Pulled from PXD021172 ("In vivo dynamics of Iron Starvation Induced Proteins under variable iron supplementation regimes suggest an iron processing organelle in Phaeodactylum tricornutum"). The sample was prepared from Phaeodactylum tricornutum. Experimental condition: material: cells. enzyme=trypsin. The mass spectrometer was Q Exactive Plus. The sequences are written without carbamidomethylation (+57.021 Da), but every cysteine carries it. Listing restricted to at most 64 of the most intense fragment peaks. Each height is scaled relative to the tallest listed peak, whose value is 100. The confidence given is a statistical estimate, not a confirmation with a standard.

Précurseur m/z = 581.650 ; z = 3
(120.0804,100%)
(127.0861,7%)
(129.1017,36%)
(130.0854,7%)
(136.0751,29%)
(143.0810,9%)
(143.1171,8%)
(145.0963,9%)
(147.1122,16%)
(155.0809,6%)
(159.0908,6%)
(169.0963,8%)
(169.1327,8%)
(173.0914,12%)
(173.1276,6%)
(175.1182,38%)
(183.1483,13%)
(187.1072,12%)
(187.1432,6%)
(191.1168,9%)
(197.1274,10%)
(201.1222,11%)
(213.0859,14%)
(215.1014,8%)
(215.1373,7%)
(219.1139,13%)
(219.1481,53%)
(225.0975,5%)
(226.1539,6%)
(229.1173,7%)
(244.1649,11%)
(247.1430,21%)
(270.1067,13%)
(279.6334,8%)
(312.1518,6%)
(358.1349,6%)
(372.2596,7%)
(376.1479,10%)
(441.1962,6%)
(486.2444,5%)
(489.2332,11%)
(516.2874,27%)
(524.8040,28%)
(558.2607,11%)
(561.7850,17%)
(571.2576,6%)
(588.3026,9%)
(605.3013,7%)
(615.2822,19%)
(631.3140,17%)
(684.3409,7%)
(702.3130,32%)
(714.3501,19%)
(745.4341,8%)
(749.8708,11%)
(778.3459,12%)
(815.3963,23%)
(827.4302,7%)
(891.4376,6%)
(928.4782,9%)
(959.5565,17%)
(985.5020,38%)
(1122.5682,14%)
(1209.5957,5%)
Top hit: VDLDANGVPDYLVKPK
How sure: good, 90%
Chemical formula: C79H127N19O25 | Calculated mass: 1741.9251 Da | Matched intensity: 16% | Source protein: EF-hand domain-containing protein (PHATRDRAFT_31322, B7GEH1) | Location: 111-126 | Neutral mass: 1741.928 Da
Marked peaks:
  129.1017 y1-H2O
  130.0854 y1-NH3
  136.0751 Y immonium
  147.1122 y1
  187.1072 a2
  215.1014 b2
  226.1539 y2-H2O
  244.1649 y2
  372.2596 y3
  959.5565 y8
Looks chimeric with: VFAFASHGLLSGPGNDR [z=3] - y1 175.1182, b2 247.1430, y5 558.2607, y6 615.2822, y7 702.3130, y8 815.3963, y9 928.4782, y10 985.5020, y11 1122.5682, y12 1209.5957